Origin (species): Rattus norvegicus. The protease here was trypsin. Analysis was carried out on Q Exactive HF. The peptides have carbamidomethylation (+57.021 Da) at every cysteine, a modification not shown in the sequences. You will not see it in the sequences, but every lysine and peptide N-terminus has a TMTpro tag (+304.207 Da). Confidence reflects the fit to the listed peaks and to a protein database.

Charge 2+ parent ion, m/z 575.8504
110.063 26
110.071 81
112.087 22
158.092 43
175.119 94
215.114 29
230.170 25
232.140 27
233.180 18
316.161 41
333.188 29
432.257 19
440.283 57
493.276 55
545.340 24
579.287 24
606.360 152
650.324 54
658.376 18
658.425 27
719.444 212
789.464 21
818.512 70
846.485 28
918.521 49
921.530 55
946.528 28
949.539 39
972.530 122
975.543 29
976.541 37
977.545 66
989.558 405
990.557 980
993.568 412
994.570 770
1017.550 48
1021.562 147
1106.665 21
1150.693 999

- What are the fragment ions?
  y1 = 175.119; y2 = 232.140; y3 = 333.188; y4 = 432.257; y5 = 545.340; y6 = 658.425; y7 = 789.464; b2 = 493.276; b3 = 606.360; b4 = 719.444; b5 = 818.512; y1-NH3 = 158.092; y2-NH3 = 215.114; y3-NH3 = 316.161; precursor = 1150.693; imm. R-NH3 = 112.087

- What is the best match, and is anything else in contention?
  1. GMLLVTGR (prob. 99%)

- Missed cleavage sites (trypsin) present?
  None were missed.

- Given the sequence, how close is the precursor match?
  Since the calculated m/z is 575.8505, the error works out to -0.2 ppm.

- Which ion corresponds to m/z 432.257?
  You are looking at y4 at m/z 432.257, which corresponds to the last 4 residues (VTGR), charge 1+.

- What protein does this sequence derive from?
  Glycogen debranching enzyme (Agl, A6HVA9), residues 1109 to 1116.